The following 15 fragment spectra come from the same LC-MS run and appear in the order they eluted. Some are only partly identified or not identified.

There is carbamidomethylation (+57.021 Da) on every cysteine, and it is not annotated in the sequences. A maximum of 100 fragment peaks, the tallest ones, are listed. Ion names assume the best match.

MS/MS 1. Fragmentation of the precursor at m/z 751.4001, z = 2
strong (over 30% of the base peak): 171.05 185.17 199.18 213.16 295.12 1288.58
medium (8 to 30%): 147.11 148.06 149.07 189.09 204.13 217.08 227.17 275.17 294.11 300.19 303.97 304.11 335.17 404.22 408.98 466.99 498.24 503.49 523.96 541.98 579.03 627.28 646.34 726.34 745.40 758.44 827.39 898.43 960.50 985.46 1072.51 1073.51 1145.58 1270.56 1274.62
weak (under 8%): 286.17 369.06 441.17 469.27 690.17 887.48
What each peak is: y1 at 147.11, y2 at 275.17, y5 at 646.34, y6 at 745.40, y8 at 960.50, y10 at 1145.58, y11 at 1274.62, b2 at 227.17, a2 at 199.18
Suggested sequence: LLEGQSQVEELQK at M+1 0.99
Precursor neutral mass: 1500.786 Da (M+1 peak)

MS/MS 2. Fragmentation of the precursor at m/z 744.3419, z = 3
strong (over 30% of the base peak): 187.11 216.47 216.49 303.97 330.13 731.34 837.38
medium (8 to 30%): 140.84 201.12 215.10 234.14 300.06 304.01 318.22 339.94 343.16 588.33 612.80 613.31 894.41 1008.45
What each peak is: y2 at 234.14, y8 at 1008.45, y12(2+) at 731.34, y14(2+) at 837.38, y15(2+) at 894.41, b2 at 215.10, b3 at 330.13, a2 at 187.11, internal DLN at 343.16
Suggested sequence: DVDLNPDPNEIQSHCYVSK at M+1 0.90
Precursor neutral mass: 2230.004 Da (M+1 peak)

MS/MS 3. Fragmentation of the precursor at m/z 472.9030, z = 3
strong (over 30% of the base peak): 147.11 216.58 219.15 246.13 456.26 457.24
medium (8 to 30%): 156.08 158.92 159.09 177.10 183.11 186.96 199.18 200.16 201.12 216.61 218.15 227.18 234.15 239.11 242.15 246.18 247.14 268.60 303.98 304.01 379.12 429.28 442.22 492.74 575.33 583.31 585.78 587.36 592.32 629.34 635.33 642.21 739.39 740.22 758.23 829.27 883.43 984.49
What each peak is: y1 at 147.11, y2 at 234.15, y5 at 583.31, y7 at 883.43, y7(2+) at 442.22, y8 at 984.49, y8(2+) at 492.74, y9(2+) at 585.78, y10(2+) at 635.33, b2 at 247.14, a2 at 219.15, immonium W at 159.09
Suggested sequence: FVWTHYYSVSK 0.99
Precursor neutral mass: 1415.687 Da

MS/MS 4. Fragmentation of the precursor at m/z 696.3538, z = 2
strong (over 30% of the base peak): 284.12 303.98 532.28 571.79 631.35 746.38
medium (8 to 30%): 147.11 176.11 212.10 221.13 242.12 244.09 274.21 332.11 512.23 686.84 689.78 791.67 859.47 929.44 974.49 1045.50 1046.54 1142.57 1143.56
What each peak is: y5 at 532.28, y6 at 631.35, y7 at 746.38, y8 at 859.47, y9 at 974.49, y11 at 1142.57, y11(2+) at 571.79, b10 at 1045.50, a2 at 221.13, prec-H2O(2+) at 686.84, internal PAD at 284.12, internal PADLD at 512.23
Suggested sequence: FTPADLDVSVNGR at M+1 0.99
Precursor neutral mass: 1390.693 Da (M+1 peak)

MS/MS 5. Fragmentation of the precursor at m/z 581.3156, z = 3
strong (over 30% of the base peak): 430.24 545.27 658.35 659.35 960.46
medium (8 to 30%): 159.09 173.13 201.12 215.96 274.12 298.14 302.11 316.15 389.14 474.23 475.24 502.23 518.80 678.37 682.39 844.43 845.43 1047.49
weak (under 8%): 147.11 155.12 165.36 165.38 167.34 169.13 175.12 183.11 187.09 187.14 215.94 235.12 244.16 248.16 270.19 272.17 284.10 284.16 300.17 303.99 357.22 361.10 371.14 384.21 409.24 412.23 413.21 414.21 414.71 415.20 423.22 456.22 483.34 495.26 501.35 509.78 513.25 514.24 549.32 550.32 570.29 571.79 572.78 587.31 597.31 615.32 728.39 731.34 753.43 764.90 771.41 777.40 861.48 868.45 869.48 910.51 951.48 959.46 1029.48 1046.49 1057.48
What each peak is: y1 at 147.11, y2 at 248.16, y5 at 549.32, y6 at 678.37, y9(2+) at 495.26, y14(2+) at 771.41, b2 at 201.12, b3 at 357.22, b6 at 682.39, b7 at 753.43, b8 at 868.45, b11(2+) at 597.31, b2-H2O at 183.11, a2 at 173.13
Suggested sequence: SIRPLDADT[Dehydrated]IETSITK 0.35
Precursor neutral mass: 1740.925 Da

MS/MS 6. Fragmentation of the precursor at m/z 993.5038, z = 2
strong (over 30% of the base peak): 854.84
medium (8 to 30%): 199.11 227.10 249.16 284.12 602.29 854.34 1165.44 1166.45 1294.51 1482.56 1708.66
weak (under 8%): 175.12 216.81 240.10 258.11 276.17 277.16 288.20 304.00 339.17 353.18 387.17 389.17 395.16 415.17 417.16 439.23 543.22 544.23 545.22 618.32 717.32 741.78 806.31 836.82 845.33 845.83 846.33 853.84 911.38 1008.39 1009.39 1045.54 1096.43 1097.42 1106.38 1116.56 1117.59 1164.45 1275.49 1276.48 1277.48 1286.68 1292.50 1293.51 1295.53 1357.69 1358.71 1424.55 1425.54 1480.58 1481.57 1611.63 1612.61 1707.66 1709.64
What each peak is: y1 at 175.12, y2 at 288.20, y5 at 618.32, y9 at 1045.54, y10 at 1116.56, y12 at 1286.68, y13 at 1357.69, b2 at 258.11, b2-H2O at 240.10, b3-H2O at 353.18
Suggested sequence: EQLEQAGLANEALSQDIR at M+1 0.85
Precursor neutral mass: 1984.993 Da (M+1 peak)

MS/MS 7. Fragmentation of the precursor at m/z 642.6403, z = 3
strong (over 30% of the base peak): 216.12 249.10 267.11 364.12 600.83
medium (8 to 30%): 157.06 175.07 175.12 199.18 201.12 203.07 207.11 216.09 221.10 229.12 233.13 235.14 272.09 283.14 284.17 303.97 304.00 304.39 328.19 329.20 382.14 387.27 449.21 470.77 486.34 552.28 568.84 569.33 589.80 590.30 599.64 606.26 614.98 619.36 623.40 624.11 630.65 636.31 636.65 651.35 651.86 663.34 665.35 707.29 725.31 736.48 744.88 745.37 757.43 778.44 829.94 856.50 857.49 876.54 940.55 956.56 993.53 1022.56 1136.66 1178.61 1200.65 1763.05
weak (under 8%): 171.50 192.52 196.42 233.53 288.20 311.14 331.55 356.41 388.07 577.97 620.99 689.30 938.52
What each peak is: y2 at 284.17, y5 at 665.35, y6 at 778.44, y8 at 993.53, y10 at 1178.61, y10(2+) at 589.80, y11(2+) at 663.34, y12(2+) at 744.88, b2 at 203.07, b3-H2O at 272.09, a2 at 175.07, prec-H2O(3+) at 636.31
Suggested sequence: SDSFYFANNTLIMHHK at M+1 0.90
Precursor neutral mass: 1924.899 Da (M+1 peak)

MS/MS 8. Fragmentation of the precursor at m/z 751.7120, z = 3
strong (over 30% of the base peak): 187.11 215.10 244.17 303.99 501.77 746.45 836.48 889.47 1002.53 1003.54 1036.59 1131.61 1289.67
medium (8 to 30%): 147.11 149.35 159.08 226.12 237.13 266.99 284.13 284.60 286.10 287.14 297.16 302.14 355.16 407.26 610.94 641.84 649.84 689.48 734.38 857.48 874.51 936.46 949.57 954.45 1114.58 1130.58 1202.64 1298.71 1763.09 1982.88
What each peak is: y1 at 147.11, y2 at 244.17, y3(2+) at 187.11, y9 at 1002.53, y9(2+) at 501.77, y11 at 1130.58, y13(2+) at 649.84, b10 at 954.45, internal PAG at 226.12, internal QPA at 297.16, y9 M+1 at 1003.54
Suggested sequence: ELAGSPVDGQPAGAPFSQGLEPK at M+1 0.90
Precursor neutral mass: 2252.114 Da (M+1 peak)

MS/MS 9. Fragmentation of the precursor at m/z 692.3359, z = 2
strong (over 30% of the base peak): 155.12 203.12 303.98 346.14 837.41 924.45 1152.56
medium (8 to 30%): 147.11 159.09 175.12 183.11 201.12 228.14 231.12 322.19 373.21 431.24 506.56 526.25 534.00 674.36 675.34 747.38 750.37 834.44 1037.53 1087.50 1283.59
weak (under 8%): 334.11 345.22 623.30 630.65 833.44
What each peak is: y1 at 175.12, y6 at 750.37, y7 at 837.41, y8 at 924.45, y9 at 1037.53, y10 at 1152.56, y11 at 1283.59, b2 at 231.12, b3 at 346.14, y5-H2O at 675.34, a2 at 203.12, internal IS-H2O at 183.11, internal IS at 201.12
Suggested sequence: VMDISSGEEFLR at M+1 0.99
Precursor neutral mass: 1382.657 Da (M+1 peak)

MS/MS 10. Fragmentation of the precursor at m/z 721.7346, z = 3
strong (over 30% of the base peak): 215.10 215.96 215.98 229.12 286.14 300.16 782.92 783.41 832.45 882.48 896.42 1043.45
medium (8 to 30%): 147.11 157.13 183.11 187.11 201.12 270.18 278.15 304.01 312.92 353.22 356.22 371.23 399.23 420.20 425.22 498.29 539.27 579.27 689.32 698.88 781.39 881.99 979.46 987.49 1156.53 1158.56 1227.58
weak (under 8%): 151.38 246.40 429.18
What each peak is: y1 at 147.11, y15(2+) at 698.88, y17(2+) at 782.92, y18(2+) at 832.45, y19(2+) at 881.99, b2 at 229.12, b3 at 300.16, b4 at 399.23, b5 at 498.29, b12-H2O at 1158.56, a2 at 201.12, a4 at 371.23, internal AVV at 270.18, internal DAV at 286.14, y17(2+) M+1 at 783.41, y19(2+) M+1 at 882.48
Suggested sequence: LDAVVVPAGGHCGLLAGTAAAIK at M+2 0.90
Precursor neutral mass: 2162.182 Da (M+2 peak)

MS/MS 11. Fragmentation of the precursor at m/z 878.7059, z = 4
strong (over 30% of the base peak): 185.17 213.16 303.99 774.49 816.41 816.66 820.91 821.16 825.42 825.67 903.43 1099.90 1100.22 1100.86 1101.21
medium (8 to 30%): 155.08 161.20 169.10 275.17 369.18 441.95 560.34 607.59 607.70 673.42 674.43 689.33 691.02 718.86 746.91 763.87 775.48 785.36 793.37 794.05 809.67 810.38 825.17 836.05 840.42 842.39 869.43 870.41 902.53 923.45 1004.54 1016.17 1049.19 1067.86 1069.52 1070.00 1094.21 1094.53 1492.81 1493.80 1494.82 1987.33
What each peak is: y3 at 275.17, y6 at 560.34, y7 at 673.42, y9 at 902.53, y15 at 1492.81, y15(2+) at 746.91, y32(3+) at 1099.90, y32(4+) at 825.17, b2 at 213.16, a2 at 185.17, y32(4+) M+1 at 825.42, y32(4+) M+2 at 825.67
Suggested sequence: VLPGVDVTVGHEEEQGGKWPYAGTTQTITALGAK at M+2 0.60
Precursor neutral mass: 3510.794 Da (M+2 peak)

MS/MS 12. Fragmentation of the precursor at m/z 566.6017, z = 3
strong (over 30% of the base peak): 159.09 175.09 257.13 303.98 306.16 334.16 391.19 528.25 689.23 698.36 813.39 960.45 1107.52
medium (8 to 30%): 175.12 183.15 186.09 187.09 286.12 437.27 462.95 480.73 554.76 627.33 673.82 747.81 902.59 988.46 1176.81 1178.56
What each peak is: y1 at 175.12, y3 at 391.19, y4 at 528.25, y5 at 627.33, y6 at 698.36, y7 at 813.39, y8 at 960.45, y8(2+) at 480.73, y9 at 1107.52, y10 at 1178.56, b2 at 334.16, a2 at 306.16, internal NA at 186.09, internal NAA at 257.13, immonium W at 159.09
Suggested sequence: FWNAAFFDAVHSER at M+1 0.99
Precursor neutral mass: 1696.783 Da (M+1 peak)

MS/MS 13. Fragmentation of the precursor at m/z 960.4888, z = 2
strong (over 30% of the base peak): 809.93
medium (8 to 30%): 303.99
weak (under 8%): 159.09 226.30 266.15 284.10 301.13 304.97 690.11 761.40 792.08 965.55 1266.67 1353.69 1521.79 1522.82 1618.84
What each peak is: y8 at 965.55, y11 at 1266.67, y12 at 1353.69, y14 at 1521.79, y14(2+) at 761.40, y15 at 1618.84, y15(2+) at 809.93, b2 at 301.13, b2-NH3 at 284.10, internal PPA at 266.15, immonium W at 159.09
Suggested sequence: WNPPASSVDNYVLTVTR at M+1 0.90
Precursor neutral mass: 1918.963 Da (M+1 peak)

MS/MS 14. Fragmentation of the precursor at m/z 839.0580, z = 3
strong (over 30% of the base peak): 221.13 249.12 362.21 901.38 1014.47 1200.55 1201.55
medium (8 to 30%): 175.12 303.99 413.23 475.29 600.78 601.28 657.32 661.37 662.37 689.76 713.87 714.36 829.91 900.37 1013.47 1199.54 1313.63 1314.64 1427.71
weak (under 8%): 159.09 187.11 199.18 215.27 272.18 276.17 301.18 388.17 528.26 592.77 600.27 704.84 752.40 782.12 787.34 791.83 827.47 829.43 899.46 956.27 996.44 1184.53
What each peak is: no assignments
Suggested sequence: not identified
Precursor neutral mass: 2514.152 Da

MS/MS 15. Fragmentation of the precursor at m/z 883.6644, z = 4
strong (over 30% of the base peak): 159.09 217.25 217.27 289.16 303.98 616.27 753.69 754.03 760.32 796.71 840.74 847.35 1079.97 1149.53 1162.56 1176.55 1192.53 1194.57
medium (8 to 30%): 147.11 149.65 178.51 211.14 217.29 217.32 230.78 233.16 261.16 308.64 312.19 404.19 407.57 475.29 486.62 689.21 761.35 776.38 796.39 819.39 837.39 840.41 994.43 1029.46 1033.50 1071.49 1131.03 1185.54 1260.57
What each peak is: y2 at 289.16, y3 at 404.19, y5 at 616.27, y5(2+) at 308.64, y7 at 760.32, y8 at 847.35, y9 at 994.43, y18(2+) at 1029.46, y19(2+) at 1079.97, b7 at 837.39, b9 at 1033.50, b10 at 1162.56, y21-NH3(2+) at 1176.55, b7-H2O at 819.39, b22-NH3(2+) at 1260.57, internal PIT at 312.19, immonium W at 159.09
Suggested sequence: GLLWHDDPVEPITNSSYKPSNWFSGSPDDNR at M+1 0.90
Precursor neutral mass: 3530.628 Da (M+1 peak)

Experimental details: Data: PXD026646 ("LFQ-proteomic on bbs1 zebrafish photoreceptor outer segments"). Origin (species): Danio rerio. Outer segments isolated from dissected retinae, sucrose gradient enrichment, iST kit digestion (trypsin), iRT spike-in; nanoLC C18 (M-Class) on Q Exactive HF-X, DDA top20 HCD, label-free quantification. The sample: material: photoreceptor outer segments (retina); genotype: bbs1 knockout; time: adult, 5 months; extract: sucrose gradient enriched outer segments. Digestion enzyme: trypsin. The data were collected using HCD fragmentation.